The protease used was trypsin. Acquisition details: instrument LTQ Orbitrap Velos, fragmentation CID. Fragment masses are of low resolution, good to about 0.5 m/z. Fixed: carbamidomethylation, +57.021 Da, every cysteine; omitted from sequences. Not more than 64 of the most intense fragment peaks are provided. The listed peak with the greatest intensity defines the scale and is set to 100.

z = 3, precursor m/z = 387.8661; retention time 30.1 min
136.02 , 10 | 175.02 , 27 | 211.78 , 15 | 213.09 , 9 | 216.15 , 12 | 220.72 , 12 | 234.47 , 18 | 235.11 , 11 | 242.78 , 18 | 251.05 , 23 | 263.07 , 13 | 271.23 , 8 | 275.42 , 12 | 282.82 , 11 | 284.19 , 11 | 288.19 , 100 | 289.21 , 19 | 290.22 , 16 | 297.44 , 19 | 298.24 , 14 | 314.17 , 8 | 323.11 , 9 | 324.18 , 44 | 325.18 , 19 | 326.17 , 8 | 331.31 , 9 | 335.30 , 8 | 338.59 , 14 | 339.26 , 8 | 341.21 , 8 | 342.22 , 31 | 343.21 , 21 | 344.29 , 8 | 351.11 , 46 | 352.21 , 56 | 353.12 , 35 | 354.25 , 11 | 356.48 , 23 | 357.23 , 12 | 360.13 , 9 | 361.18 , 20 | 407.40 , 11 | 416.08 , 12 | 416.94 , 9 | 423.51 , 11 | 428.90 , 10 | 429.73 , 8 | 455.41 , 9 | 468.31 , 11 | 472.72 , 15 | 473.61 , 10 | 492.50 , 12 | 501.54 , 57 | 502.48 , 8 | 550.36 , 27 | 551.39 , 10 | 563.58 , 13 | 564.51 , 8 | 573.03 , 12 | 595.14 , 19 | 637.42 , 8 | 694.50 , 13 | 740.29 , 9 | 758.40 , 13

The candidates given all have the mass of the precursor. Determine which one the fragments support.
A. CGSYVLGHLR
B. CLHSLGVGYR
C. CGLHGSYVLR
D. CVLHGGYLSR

Option C. Per candidate, the matched b and y ions number 10 for A, 4 for B, 13 for C and 5 for D.

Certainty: 0.99
Labelled peaks: 136.02 immonium Y; 175.02 y1; 263.07 b5²⁺; 271.23 y2-NH3; 288.19 y2; 468.31 b4; 472.72 y8²⁺; 501.54 y9²⁺; 550.36 y4; 551.39 y4 isotope; 637.42 y5; 694.50 y6